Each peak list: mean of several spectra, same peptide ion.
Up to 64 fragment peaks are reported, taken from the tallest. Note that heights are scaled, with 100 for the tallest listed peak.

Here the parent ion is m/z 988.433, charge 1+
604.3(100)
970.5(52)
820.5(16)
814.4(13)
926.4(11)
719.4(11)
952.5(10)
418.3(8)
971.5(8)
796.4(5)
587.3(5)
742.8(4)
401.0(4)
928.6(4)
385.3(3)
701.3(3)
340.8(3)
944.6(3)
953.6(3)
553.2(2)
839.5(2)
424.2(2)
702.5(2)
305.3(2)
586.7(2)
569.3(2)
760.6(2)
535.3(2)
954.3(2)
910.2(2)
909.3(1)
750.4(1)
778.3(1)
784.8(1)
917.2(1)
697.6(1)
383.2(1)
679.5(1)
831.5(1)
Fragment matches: y3 at 418.3 | y5 at 604.3 | y6 at 719.4 | y7 at 820.5 | b4 at 385.3 | b8 at 814.4 | b8-18 at 796.4 | prec-18 at 970.5
Match: APTDGEQDR, confident
Monoisotopic mass: 987.4258 Da
Bond coverage: 5 of 8
Protein match: Leucine--tRNA ligase (leuS, P07813)
Residues whose order the peaks leave open: A1-P2, G5-E6, Q7-D8

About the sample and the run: The sample comes from Escherichia coli. Frag. method: CID. MS2 resolution: low (0.5 m/z tolerance).